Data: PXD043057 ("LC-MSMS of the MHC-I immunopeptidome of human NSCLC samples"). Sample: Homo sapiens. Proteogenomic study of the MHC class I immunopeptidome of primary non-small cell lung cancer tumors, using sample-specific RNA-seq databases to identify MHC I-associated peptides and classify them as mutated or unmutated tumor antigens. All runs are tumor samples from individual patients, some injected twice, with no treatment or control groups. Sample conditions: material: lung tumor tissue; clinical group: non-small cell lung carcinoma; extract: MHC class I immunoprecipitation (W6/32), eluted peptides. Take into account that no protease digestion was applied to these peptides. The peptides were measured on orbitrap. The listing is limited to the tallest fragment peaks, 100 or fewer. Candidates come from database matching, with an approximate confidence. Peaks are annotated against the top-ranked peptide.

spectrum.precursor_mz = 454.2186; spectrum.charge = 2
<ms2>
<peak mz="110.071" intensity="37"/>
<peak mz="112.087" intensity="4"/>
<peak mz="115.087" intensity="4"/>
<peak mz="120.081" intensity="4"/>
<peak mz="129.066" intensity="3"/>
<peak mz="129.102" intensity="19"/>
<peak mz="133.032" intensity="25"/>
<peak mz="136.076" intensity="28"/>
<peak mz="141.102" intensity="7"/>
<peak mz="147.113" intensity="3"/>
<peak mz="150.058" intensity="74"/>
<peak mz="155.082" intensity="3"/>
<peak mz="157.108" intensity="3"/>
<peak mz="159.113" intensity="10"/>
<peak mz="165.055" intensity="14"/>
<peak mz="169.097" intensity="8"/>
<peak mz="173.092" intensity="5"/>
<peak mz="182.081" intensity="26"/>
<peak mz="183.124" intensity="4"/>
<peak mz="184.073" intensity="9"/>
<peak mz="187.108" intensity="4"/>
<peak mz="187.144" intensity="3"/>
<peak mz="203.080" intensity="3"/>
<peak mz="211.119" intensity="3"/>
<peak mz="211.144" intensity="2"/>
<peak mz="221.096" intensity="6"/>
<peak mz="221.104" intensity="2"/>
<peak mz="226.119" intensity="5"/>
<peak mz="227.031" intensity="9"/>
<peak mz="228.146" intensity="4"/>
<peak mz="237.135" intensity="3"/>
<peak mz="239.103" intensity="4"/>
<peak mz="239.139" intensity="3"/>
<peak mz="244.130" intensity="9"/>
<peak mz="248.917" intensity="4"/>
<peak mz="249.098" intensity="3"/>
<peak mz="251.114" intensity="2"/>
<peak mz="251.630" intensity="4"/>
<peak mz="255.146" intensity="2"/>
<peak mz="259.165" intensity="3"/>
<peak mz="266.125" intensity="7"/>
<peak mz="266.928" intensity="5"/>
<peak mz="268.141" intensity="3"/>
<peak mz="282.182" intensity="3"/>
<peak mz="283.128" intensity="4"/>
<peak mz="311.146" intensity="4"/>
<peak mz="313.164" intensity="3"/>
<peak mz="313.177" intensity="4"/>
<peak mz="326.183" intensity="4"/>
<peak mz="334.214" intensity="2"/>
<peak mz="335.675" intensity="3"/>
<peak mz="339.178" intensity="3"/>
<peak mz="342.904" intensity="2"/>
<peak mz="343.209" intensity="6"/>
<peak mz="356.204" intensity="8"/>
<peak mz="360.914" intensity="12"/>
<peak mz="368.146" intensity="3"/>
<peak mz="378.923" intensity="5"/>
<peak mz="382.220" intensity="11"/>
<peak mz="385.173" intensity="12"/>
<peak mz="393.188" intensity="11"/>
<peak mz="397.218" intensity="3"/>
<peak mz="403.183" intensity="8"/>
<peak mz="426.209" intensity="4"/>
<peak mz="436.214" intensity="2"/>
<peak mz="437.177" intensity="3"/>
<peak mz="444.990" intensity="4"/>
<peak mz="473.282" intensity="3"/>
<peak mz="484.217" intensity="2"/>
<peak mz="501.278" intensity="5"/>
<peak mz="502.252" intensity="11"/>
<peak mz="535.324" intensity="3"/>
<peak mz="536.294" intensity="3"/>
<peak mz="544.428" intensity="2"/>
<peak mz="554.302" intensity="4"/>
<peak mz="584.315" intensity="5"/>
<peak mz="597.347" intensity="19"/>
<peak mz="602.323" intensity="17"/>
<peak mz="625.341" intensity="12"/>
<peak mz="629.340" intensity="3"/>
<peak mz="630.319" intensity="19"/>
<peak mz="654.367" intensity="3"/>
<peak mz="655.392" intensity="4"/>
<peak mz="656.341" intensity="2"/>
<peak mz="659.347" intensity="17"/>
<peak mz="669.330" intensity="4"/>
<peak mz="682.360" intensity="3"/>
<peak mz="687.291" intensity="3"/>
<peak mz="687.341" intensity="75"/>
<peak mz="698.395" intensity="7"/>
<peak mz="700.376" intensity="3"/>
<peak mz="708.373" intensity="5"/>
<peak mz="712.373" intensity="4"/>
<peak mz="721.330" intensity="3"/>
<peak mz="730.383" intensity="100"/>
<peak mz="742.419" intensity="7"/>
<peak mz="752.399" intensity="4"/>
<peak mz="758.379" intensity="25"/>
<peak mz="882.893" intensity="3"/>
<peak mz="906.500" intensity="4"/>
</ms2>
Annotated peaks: y1 at 150.058; y2 at 221.096; y7 at 721.330; b2 at 187.108; b3 at 343.209; b5 at 501.278; b6 at 630.319; b7 at 687.341; b8 at 758.379; b2-H2O at 169.097; b3-NH3 at 326.183; b4-NH3 at 397.218; b7-H2O at 669.330; a2 at 159.113; a5 at 473.282; a6 at 602.323; a7 at 659.347; a8 at 730.383; imm R-NH3 at 112.087
Best match: SVRASEGAM, confident, 99%
Modifications: none; Chemical formula: C35H62N12O14S; Monoisotopic mass: 906.4229 Da; Explained intensity: 43%; Bonds covered: 6 of 8; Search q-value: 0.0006; From protein: Microtubule-associated serine/threonine-protein kinase 4 (MAST4, O15021); Location: 1612-1620; Organism: Homo sapiens; Observed mass: 906.423 Da; Order not fixed by the main ion series: S1-V2, A4-S5